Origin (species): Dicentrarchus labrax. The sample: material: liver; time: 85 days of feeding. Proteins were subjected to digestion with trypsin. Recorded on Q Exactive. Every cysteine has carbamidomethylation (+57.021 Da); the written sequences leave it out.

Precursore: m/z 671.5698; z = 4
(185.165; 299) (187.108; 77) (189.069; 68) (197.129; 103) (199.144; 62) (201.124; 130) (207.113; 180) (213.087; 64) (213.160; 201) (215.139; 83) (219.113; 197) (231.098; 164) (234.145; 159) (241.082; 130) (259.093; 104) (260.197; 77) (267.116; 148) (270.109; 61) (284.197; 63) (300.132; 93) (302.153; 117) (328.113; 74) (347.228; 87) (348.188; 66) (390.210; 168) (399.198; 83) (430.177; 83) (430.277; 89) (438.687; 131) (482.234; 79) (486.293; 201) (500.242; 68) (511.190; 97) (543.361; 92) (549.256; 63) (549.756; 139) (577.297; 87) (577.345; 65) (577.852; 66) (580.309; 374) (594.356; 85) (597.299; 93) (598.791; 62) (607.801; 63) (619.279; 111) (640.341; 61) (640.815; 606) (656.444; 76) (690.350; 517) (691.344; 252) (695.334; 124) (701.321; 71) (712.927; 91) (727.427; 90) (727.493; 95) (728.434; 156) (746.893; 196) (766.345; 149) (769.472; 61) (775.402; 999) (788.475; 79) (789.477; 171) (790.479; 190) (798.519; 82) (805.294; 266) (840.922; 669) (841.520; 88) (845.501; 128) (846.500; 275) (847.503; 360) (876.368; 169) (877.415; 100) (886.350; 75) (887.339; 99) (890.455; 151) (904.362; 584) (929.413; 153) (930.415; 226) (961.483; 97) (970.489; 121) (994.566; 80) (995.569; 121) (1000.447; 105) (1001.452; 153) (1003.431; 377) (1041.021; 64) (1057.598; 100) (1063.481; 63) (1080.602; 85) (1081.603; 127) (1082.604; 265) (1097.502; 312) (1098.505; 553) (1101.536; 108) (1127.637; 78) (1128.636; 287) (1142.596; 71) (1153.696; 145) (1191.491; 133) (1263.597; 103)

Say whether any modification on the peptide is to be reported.
No reportable modification.

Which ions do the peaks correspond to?
- y4, 580.309
- y5, 695.334
- y9 2+, 597.299
- y10 2+, 640.815
- y11 2+, 690.350
- y12 2+, 746.893
- y13 2+, 775.402
- y14 2+, 840.922
- y15 2+, 890.455
- y18 2+, 1041.021
- b7, 805.294
- b8, 904.362
- b9, 1003.431
- b11, 1191.491
- y8-NH3, 1063.481
- y10-NH3, 1263.597
- b8-H2O, 886.350
- b8-NH3, 887.339
- a2, 267.116
- a8, 876.368
- internal MGL, 302.153

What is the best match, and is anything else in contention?
YMNGHSDVVMGLVSLNRDDLYER
Estimated confidence: 0.99
Also possible: none
Probable co-eluting peptide: TVNNAVITVPAYFNDSQR (3+, m/z 670.34): b2 201.124, y3 390.210, y5 619.279, y6 766.345, y7 929.413, y8 1000.447, b11 1080.602, y9 1097.502